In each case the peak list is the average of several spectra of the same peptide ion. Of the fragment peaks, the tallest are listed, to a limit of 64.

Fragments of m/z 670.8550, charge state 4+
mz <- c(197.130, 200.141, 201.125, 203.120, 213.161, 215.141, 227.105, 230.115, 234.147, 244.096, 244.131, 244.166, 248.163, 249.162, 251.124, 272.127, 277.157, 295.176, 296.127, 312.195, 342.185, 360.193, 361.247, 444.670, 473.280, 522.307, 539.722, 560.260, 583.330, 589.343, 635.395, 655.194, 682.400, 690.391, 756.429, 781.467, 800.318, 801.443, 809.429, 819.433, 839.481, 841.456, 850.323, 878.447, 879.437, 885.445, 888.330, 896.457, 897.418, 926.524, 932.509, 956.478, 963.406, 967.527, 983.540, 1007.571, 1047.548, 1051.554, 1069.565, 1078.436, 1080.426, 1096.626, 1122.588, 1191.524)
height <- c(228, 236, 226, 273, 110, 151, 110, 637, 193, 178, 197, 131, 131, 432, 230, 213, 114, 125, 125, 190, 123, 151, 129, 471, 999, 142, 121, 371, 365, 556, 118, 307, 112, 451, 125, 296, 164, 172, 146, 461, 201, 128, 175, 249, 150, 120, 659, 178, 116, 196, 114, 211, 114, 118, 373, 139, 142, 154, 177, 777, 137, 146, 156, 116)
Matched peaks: 1051.554: y9 | 1122.588: y10 +A | 277.157: b2 +YL | 560.260: b9 2+ | 841.456: y15-NH3 2+ | 878.447: b7-NH3 | 249.162: a2 | 879.437: b7-NH3 isotope
Candidate peptides:
1. YLNLLDYSHNVLLASDVEQFAKK (0.60)

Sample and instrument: Sample origin: Escherichia coli. These are HCD spectra.